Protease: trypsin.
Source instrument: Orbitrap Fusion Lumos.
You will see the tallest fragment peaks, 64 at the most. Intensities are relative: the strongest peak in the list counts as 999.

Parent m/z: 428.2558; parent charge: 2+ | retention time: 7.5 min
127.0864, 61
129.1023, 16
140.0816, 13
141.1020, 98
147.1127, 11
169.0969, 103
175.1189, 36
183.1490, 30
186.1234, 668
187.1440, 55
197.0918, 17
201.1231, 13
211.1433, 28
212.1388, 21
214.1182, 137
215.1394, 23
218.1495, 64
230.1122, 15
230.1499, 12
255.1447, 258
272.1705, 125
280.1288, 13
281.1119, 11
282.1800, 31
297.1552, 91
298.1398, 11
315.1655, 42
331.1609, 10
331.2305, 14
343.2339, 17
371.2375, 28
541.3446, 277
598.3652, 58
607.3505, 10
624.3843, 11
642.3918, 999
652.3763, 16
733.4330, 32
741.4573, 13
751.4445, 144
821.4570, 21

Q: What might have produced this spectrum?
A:
* NVTLGVPR	confident, 99%

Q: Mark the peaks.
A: 175.1189 [y1], 186.1234 [a2], 187.1440 [internal TL-CO], 197.0918 [b2-NH3], 201.1231 [internal VT], 214.1182 [b2], 215.1394 [internal TL], 255.1447 [y2-NH3], 272.1705 [y2], 297.1552 [b3-H2O], 298.1398 [b3-NH3], 315.1655 [b3], 371.2375 [y3], 541.3446 [y5], 624.3843 [y6-H2O], 642.3918 [y6], 741.4573 [y7]

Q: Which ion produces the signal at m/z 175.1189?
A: The peak at m/z 175.1189 is the ion y1, which here means the last residue (R), charge 1+.

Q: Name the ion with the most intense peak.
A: Identity of m/z 642.3918: y6 - the last 6 residues (TLGVPR), charge 1+.